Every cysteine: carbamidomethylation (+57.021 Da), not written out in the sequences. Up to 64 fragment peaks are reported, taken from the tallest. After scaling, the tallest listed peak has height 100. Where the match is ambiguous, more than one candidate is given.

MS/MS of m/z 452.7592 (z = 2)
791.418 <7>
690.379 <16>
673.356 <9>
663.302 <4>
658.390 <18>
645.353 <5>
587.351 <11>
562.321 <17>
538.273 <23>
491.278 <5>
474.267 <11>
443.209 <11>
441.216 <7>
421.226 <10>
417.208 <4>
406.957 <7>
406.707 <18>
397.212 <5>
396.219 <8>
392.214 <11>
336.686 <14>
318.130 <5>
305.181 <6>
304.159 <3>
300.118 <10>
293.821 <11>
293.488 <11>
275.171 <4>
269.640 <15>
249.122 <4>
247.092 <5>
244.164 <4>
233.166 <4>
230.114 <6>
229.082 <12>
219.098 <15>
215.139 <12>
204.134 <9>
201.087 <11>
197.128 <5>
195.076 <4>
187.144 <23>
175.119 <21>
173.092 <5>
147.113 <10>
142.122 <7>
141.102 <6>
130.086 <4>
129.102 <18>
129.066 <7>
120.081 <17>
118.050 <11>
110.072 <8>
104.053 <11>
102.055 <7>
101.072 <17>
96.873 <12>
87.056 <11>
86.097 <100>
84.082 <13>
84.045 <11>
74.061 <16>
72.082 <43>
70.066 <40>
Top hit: LTQAVSTGK
P(correct): 0.99
Calculated monoisotopic mass: 903.5025 Da; Precursor error: +1.4 ppm; Bonds covered: 8 of 8; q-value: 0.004; Termini: one end was not made by the enzyme
Explained peaks:
- 147.11: y1+ +K
- 204.13: y2+ +G
- 305.18: y3+ +T
- 392.21: y4+ +S
- 491.28: y5+ +V
- 562.32: y6+ +A
- 690.38: y7+ +Q
- 791.42: y8+ +T
- 396.22: y8++
- 215.14: b2+ +LT
- 129.10: y1-H2O+
- 130.09: y1-NH3+
- 673.36: y7-NH3+
- 336.69: y7-H2O++
- 197.13: b2-H2O+
- 397.21: b4-NH3+
- 187.14: a2+
- 72.08: imm. V
- 74.06: imm. T
- 84.05: imm. Q-NH3
- 84.08: imm. K-NH3
- 86.10: imm. L/I
- 101.07: imm. Q

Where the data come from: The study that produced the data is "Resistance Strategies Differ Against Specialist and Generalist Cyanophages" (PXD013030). Recorded for this sample: organism: Synechococcus; treatment: cyanophage infection. Proteins were proteolysed with trypsin. Fragment spectra were generated by HCD and measured on Q Exactive.